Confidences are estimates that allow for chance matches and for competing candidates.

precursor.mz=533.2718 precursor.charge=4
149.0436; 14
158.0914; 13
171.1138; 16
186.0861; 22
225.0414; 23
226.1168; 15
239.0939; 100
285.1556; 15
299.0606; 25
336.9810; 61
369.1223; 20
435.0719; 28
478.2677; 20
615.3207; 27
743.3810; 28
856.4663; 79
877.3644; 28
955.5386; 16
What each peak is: 285.16 -> internal-NAV; 478.27 -> y4; 615.32 -> y5; 743.38 -> y6; 856.47 -> y7; 877.36 -> b7; 955.54 -> y8
Candidates:
1. FKNNEDELNAVIQHLMSK (prob. 90%)
Mods: none
Molecular formula: C92H148N26O30S
Calculated monoisotopic mass: 2129.0575 Da
Precursor mass error: +0.3 ppm
Explained intensity: 39%
Cleavages seen: 6 of 17

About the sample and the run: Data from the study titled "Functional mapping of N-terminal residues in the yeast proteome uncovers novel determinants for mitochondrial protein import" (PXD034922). This sample is of Saccharomyces cerevisiae origin. Conditions of this sample: strain: BY4741; material: cells; genotype: NAT3-protein A tagged; treatment: bait Nat3p (NatB); extract: IgG affinity purification of translating ribosomes (sel-TRAP). Enzymatic digestion was performed using trypsin. Instrument: Q Exactive; fragmentation: HCD.